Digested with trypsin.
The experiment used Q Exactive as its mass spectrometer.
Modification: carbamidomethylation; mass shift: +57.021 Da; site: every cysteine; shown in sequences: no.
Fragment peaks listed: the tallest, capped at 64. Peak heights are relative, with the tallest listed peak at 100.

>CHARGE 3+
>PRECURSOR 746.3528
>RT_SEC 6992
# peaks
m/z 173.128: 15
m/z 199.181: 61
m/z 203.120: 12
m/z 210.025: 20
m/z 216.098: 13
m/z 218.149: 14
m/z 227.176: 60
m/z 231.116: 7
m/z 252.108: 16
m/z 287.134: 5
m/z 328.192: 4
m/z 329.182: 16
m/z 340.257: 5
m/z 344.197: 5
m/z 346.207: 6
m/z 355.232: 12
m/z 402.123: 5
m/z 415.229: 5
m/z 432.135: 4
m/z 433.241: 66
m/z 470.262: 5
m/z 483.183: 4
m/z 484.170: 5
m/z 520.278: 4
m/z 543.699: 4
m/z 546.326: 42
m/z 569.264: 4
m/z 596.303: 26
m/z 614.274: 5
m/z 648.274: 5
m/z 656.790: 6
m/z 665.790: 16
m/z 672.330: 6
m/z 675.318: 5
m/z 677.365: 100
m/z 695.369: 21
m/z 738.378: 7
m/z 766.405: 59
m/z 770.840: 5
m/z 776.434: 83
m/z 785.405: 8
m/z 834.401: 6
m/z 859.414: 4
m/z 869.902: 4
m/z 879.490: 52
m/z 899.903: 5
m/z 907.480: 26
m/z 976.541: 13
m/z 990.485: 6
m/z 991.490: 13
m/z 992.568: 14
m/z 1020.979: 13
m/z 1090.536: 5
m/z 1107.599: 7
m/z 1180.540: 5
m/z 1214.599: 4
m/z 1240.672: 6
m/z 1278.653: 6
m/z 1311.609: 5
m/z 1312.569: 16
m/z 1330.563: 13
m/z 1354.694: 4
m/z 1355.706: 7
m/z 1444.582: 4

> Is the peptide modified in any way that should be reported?
None.

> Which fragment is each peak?
| m/z | ion |
|---|---|
| 218.15 | y2+ +AK |
| 346.21 | y3+ +Q |
| 433.24 | y4+ +S |
| 546.33 | y5+ +L |
| 677.37 | y6+ +M |
| 776.43 | y7+ +V |
| 907.48 | y8+ +M |
| 227.18 | b2+ +LI |
| 340.26 | b3+ +I |
| 785.41 | b7+ |
| 1330.56 | b12+ |
| 329.18 | y3-NH3+ |
| 415.23 | y4-H2O+ |
| 1090.54 | y10-H2O+ |
| 1312.57 | b12-H2O+ |
| 1444.58 | b13-NH3+ |
| 199.18 | a2+ |
| 203.12 | int MV-CO |
| 216.10 | int QS |
| 231.12 | int MV |
| 287.13 | int SQA |
| 432.14 | int SDND |
| 470.26 | int IIDQ |

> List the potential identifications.
LIIDQSDNDDNSMVMLSQAK
How sure: confident, 99%
Other candidates: none in contention

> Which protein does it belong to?
Transitional endoplasmic reticulum ATPase homolog 2 (cdc-48.2, P54812), residues 32 to 51.